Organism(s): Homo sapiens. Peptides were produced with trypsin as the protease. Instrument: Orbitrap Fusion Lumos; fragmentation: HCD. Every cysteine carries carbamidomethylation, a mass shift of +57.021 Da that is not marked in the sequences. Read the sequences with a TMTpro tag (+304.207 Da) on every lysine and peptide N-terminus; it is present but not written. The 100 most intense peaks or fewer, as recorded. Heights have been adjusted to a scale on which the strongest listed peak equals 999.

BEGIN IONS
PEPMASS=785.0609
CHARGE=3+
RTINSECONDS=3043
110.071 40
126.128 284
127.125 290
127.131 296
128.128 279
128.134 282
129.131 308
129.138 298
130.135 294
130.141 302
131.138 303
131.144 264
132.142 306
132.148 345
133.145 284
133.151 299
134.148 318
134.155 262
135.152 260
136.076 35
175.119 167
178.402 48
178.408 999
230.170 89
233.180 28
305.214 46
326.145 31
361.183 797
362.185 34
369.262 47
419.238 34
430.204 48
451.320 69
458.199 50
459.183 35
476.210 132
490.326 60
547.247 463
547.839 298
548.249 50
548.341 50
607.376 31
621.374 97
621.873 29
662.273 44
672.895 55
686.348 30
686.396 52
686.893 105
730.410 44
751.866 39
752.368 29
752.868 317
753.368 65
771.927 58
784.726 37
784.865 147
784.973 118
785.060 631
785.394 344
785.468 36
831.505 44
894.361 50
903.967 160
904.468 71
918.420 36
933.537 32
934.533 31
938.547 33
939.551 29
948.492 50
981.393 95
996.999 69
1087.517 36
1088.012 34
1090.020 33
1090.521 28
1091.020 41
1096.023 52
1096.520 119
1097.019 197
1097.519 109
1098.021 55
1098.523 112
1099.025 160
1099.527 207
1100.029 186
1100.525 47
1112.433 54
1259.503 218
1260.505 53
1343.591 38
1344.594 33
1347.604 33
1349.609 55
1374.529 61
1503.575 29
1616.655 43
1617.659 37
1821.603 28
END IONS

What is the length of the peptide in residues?
Number of residues: 15.

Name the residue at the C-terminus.
Arginine (R)

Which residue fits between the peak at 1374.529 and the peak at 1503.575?
They sit 129.046 apart, and that matches glutamate (E) (residue mass 129.043).

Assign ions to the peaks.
{"175.119": "y1 +R", "361.183": "y3 +GE", "476.210": "y4 +N[Deamidated]", "547.247": "y5 +A", "662.273": "y6 +D", "894.361": "y8 +TM", "981.393": "y9 +S", "1112.433": "y10 +M", "1259.503": "y11 +F", "1374.529": "y12 +D", "1503.575": "y13 +E", "1616.655": "y14 +L", "369.262": "b1++ +K", "490.326": "b3++ +LE", "547.839": "b4++ +D", "621.374": "b5++ +F", "686.893": "b6++ +M", "730.410": "b7++ +S", "903.967": "b10++ +TMD", "996.999": "b12++ +AN[Deamidated]", "458.199": "y4-H2O", "459.183": "y4-NH3", "771.927": "b8-H2O++", "785.060": "precursor+++", "305.214": "tag ion", "126.128": "tag reporter", "127.125": "tag reporter", "127.131": "tag reporter", "128.128": "tag reporter", "128.134": "tag reporter", "129.131": "tag reporter", "129.138": "tag reporter", "130.135": "tag reporter", "130.141": "tag reporter", "131.138": "tag reporter", "131.144": "tag reporter", "132.142": "tag reporter", "132.148": "tag reporter", "133.145": "tag reporter", "133.151": "tag reporter", "134.148": "tag reporter", "134.155": "tag reporter", "135.152": "tag reporter", "362.185": "y3 isotope", "548.249": "y5 isotope", "548.341": "b4++ isotope", "621.873": "b5++ isotope", "785.394": "precursor+++ isotope", "904.468": "b10++ isotope", "1260.505": "y11 isotope", "1617.659": "y14 isotope"}

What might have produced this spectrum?
KLEDFMSTMDAN[Deamidated]GER (very high)

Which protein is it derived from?
Spectrin beta chain, non-erythrocytic 2 (SPTBN2, O15020), residues 1213 to 1227.

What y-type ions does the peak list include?
y1, y3, y4, y5, y6, y8, y9, y10, y11, y12, y13 and y14.